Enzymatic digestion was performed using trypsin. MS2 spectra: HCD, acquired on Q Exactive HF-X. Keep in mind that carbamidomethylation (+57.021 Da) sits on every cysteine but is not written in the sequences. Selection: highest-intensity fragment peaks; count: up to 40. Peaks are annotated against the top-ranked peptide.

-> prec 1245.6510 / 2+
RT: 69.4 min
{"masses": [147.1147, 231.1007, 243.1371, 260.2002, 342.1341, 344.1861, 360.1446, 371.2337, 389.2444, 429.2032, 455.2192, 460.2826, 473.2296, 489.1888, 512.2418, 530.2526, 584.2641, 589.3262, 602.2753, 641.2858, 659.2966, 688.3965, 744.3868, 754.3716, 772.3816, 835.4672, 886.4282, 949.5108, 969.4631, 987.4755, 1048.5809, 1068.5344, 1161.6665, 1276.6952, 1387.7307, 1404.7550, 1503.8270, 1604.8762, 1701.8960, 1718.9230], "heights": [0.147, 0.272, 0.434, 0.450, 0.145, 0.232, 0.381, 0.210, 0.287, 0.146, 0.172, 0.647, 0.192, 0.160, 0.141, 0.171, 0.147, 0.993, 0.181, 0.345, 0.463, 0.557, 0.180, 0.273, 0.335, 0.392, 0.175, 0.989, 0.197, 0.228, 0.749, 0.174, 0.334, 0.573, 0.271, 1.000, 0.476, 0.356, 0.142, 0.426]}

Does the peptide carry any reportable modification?
No.

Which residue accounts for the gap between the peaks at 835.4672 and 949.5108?
They sit 114.0436 apart, and that matches asparagine (N) (residue mass 114.0429).

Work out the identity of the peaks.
{"y1 +K": 147.1147, "y2 +L": 260.2002, "y3 +E": 389.2444, "y4 +A": 460.2826, "y5 +E": 589.3262, "y6 +V": 688.3965, "y7 +F": 835.4672, "y8 +N": 949.5108, "y9 +V": 1048.5809, "y10 +I": 1161.6665, "y11 +D": 1276.6952, "y12 +Q": 1404.7550, "y13 +V": 1503.8270, "y14 +T": 1604.8762, "y15 +N": 1718.9230, "b2 +IE": 243.1371, "b3 +T": 344.1861, "b4 +E": 473.2296, "b5 +E": 602.2753, "b6 +G": 659.2966, "b7 +L": 772.3816, "b8 +N": 886.4282, "b9 +T": 987.4755, "y3-H2O": 371.2337, "y12-NH3": 1387.7307, "y15-NH3": 1701.8960, "b4-H2O": 455.2192, "b5-H2O": 584.2641, "b6-H2O": 641.2858, "b7-H2O": 754.3716, "b9-H2O": 969.4631, "b10-H2O": 1068.5344, "a7": 744.3868, "ET internal": 231.1007, "ETE-H2O internal": 342.1341, "ETE internal": 360.1446, "EEGL internal": 429.2032, "ETEE internal": 489.1888}

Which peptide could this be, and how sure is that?
IETEEGLNTVQDIVNFVEAELK
Confidence: near certain

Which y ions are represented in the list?
y1, y2, y3, y4, y5, y6, y7, y8, y9, y10, y11, y12, y13, y14 and y15.

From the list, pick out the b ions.
b2, b3, b4, b5, b6, b7, b8 and b9.